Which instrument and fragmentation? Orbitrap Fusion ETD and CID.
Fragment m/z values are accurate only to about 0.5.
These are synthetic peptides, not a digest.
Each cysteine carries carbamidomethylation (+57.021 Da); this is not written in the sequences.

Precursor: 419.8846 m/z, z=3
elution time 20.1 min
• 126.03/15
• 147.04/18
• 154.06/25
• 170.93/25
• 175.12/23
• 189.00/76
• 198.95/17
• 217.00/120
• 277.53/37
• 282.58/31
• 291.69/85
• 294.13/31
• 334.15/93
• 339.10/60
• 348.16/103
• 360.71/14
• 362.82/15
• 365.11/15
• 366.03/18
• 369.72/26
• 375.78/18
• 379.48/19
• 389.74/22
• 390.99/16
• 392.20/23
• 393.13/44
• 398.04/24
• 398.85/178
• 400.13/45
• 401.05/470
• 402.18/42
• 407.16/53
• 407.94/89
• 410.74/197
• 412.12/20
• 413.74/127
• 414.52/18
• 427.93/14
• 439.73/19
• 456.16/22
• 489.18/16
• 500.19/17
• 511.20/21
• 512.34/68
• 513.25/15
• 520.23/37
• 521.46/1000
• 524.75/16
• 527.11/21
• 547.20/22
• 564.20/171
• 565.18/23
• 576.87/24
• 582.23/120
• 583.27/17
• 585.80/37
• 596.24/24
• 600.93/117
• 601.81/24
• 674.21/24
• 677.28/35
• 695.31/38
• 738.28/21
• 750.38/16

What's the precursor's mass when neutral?
The calculation (m/z − 1.00728) × 3 returns 1256.632 Da.

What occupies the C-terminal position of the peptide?
Lysine, written K.

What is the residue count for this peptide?
Residue count: 10.

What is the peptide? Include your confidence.
SEYKTEIIM[Oxidation]K [very high]

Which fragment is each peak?
mz,ion
521.46,y8(2+)
413.74,precursor-18(3+)
217.00,b2
348.16,y8(3+)
189.00,a2
407.16,y3
520.23,y4
585.80,y9(2+)
294.13,y2
369.72,b6(2+)
738.28,b6

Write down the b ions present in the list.
b2 and b6.